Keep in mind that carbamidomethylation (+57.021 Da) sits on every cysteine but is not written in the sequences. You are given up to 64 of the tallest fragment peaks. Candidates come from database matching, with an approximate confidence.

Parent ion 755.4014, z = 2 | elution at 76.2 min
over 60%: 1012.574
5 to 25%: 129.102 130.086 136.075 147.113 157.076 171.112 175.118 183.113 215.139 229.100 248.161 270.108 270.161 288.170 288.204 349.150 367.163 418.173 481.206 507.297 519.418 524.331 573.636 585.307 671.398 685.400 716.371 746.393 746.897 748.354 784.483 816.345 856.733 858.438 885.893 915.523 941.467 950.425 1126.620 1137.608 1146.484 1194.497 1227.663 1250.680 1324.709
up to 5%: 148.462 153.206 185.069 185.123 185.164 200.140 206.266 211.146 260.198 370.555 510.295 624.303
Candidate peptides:
1. QGPTNPMLFHLVR: 0.99
Modifications: none
Monoisotopic mass: 1508.7922 Da
Intensity explained: 46%
Backbone bonds with an ion: 9 of 12
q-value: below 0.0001
Taxon: Homo sapiens
Precursor neutral mass: 1508.788 Da
Residues the ladder does not order: Q1-G2, H10-V12
Peak labels:
m/z 175.118: y1
m/z 229.100: internal PM
m/z 367.163: b4-NH3
m/z 481.206: b5-NH3
m/z 507.297: y4-NH3
m/z 524.331: y4
m/z 671.398: y5
m/z 746.393: p-H2O^2
m/z 746.897: p-NH3^2
m/z 784.483: y6
m/z 915.523: y7
m/z 1012.574: y8
m/z 1126.620: y9
m/z 1227.663: y10
m/z 1324.709: y11

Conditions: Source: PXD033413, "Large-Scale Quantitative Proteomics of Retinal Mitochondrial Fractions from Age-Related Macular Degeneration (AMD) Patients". Sampled organism(s): Homo sapiens. Experimental condition: material: retinal pigment epithelium, organelle-enriched fraction; clinical group: early AMD (Minnesota Grading System stage 2). The proteins underwent trypsin digestion. The mass spectrometer used for acquisition was Orbitrap Fusion Lumos.